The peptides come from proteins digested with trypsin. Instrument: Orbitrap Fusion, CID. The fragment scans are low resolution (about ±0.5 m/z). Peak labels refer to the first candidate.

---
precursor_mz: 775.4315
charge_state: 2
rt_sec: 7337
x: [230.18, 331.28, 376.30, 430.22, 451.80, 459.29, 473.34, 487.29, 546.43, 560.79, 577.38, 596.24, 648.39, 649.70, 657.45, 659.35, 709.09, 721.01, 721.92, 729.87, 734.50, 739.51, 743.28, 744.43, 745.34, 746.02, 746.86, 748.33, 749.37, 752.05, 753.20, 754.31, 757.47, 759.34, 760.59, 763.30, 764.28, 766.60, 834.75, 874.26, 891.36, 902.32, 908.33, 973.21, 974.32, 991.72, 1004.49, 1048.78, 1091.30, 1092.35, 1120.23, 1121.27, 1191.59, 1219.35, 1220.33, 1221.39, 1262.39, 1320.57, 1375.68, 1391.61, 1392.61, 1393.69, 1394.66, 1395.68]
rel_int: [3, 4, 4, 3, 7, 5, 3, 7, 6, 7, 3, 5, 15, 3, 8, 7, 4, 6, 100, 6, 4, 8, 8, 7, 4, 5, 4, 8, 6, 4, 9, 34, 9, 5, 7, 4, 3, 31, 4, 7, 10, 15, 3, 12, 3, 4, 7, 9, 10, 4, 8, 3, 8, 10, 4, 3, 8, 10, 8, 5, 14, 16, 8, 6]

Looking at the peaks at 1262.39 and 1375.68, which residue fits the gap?
They sit 113.29 apart, and that matches leucine or isoleucine (L/I) (residue mass 113.08).

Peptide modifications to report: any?
Yes (a TMT 6/10/11-plex tag on the N-terminus).

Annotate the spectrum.
430.22: y4
648.39: y6
659.35: b4
759.34: y7-H2O
766.60: parent-H2O 2+
891.36: y8
902.32: b6
973.21: b7
974.32: b7 isotope
1004.49: y9
1091.30: y10
1120.23: b8
1121.27: b8 isotope
1191.59: b9
1219.35: y11
1220.33: y11 isotope
1262.39: b10
1375.68: b11

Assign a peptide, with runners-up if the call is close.
[TMT6plex]-TQSLNEAFAALR
Confidence in the match: very high
Other candidates: none